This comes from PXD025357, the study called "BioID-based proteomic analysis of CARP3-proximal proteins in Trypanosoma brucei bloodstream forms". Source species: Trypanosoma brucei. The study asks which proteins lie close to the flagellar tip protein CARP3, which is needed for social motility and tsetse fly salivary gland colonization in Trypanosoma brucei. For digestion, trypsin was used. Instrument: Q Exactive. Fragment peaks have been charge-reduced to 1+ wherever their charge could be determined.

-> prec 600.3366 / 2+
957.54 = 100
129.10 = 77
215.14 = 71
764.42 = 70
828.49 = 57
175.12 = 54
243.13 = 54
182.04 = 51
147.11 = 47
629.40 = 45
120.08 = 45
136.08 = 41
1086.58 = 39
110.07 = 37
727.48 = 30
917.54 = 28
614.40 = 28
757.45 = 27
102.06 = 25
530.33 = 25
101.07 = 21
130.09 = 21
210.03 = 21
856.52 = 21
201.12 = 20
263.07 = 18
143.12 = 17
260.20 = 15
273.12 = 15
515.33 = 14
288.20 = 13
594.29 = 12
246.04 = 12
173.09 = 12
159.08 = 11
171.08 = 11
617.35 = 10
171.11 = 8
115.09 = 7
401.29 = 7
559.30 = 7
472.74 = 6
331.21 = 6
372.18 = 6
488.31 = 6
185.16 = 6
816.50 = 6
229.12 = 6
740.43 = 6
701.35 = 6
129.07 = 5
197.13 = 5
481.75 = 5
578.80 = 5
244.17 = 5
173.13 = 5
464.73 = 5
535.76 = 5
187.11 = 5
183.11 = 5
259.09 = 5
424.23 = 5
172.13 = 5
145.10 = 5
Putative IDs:
#1 IEEAQVEILR (prob. 0.99)
Theoretical neutral mass: 1198.6558 Da; Mass error: +2.4 ppm; Intensity explained: 40%; Bond coverage: 9 of 9; Protein's organism: Trypanosoma brucei; Observed mass: 1198.659 Da; Order taken from the database: none
Assigned peaks: y1 175.12 | y2 288.20 | y3 401.29 | y4 530.33 | y5 629.40 | y6 757.45 | y7 828.49 | y8 957.54 | y9 1086.58 | b2 243.13 | b3 372.18 | y6-17 740.43 | a2 215.14 | Imm-Q 101.07 | Imm-E 102.06